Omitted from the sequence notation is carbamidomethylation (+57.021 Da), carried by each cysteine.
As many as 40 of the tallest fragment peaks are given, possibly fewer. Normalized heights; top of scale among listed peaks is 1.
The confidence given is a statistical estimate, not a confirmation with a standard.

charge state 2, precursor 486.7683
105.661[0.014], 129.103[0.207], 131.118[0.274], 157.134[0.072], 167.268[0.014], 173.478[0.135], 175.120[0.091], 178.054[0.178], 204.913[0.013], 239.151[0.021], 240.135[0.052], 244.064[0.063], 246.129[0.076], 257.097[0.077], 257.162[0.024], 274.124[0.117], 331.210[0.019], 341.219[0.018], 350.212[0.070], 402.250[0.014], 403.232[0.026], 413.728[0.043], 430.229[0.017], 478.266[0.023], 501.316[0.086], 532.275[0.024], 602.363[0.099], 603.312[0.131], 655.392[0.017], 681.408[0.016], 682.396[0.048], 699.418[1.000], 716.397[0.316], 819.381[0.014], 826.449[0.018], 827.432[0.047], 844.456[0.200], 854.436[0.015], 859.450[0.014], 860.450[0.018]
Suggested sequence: LCPTGIGVR
Conf.: 99%
Calculated monoisotopic mass: 971.5222 Da | Share of listed intensity explained: 45% | Bond coverage: 6 of 8 | Taxon: Nitratidesulfovibrio vulgaris
Peak assignments:
ion	m/z
y(7)	699.418
b(2)	274.124
y(6)	602.363
y(1)	175.120
y(5)	501.316
a(2)	246.129
y(7)²⁺	350.212
y(7)-NH3	682.396
y(2)-NH3	257.162
y(3)	331.210
y(8)²⁺	430.229
y(7)-H2O	681.408
y(8)	859.450
Probably co-isolated: KQLAEVER, 2+, precursor 486.78. Ions: y(3) 403.232, y(4) 532.275, y(5) 603.312, y(6) 716.397, y(7) 844.456

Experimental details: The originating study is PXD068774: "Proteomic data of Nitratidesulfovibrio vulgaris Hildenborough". Organism: Nitratidesulfovibrio vulgaris str. Hildenborough. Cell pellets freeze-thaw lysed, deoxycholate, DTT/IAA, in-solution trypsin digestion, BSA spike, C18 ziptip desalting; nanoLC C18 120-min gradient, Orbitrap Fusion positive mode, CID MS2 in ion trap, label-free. The sample: strain: Hildenborough DSM 644; material: whole cell pellet; treatment: no sulfamethoxazole; dose: 0 µM; medium: hydrogen, acetate, sulfate; time: day 31, late stationary phase; extract: tryptic digest of crude extract. The proteins underwent trypsin digestion. Setup: Orbitrap Fusion, HCD.